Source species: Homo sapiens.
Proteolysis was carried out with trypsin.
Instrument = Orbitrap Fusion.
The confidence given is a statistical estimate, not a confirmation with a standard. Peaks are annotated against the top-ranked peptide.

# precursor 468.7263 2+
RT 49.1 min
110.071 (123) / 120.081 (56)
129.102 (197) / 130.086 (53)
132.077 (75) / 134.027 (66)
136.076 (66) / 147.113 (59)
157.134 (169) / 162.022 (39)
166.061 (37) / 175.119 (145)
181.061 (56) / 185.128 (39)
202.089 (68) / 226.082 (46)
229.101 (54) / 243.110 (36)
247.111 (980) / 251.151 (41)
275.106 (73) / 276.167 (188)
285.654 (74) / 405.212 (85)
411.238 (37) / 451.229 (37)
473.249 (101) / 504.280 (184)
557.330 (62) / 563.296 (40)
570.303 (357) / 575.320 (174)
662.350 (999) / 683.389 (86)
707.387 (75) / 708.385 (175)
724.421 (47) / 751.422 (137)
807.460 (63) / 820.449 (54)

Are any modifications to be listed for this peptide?
Yes, report carboxymethylation on C1.

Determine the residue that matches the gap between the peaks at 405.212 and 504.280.
A residue mass of 99.068, that of valine (V), matches the observed gap of 99.068.

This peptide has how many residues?
Residues: 8.

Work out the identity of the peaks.
y1 175.119, y2 276.167, y3 405.212, y4 504.280, y5 575.320, y6 662.350, b2 275.106, a1 134.027, a2 247.111

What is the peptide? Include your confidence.
C[Carboxymethyl]ISAVETR (0.99)
Likely interfering peptide: NQGATIHLPPSNR (3+, m/z 468.92): b2 243.110, y4 473.249, y5 570.303, y6 683.389, y7 820.449